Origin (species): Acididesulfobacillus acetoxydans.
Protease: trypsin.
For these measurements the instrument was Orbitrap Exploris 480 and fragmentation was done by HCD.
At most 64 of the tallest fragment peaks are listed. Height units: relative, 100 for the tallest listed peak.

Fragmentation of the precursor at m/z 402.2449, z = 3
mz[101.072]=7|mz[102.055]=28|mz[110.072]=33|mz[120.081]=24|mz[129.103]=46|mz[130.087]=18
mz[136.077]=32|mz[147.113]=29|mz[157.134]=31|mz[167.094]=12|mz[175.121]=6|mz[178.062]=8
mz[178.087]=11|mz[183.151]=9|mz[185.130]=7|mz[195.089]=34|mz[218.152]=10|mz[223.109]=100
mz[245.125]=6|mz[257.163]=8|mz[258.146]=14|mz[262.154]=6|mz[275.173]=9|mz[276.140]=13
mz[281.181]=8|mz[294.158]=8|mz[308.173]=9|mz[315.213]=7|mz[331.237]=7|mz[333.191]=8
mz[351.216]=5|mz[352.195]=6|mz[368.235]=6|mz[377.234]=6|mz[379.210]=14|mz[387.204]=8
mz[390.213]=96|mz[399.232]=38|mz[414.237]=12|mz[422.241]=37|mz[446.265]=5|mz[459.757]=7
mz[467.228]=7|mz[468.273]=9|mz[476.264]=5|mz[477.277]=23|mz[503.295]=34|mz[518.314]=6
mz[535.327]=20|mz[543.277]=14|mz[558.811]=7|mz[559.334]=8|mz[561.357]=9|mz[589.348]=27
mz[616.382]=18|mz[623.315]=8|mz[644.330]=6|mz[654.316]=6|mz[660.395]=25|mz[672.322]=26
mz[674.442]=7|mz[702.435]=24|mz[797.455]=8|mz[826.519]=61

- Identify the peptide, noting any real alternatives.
  ALGHPILLGASR
Confidence: 0.99

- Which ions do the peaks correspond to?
  175.12 -> y1, 262.15 -> y2, 333.19 -> y3, 390.21 -> y4, 503.30 -> y5, 616.38 -> y6, 826.52 -> y8, 185.13 -> b2, 379.21 -> b4, 476.26 -> b5, 589.35 -> b6, 702.44 -> b7, 245.13 -> y2-17, 157.13 -> a2, 351.22 -> a4, 561.36 -> a6, 674.44 -> a7, 308.17 -> internal LGH, 110.07 -> imm. H
Likely interfering peptide: KLGDEELFQK (3+), giving 147.11 -> y1, 275.17 -> y2, 414.24 -> b4, 422.24 -> y3, 535.33 -> y4, 543.28 -> b5, 672.32 -> b6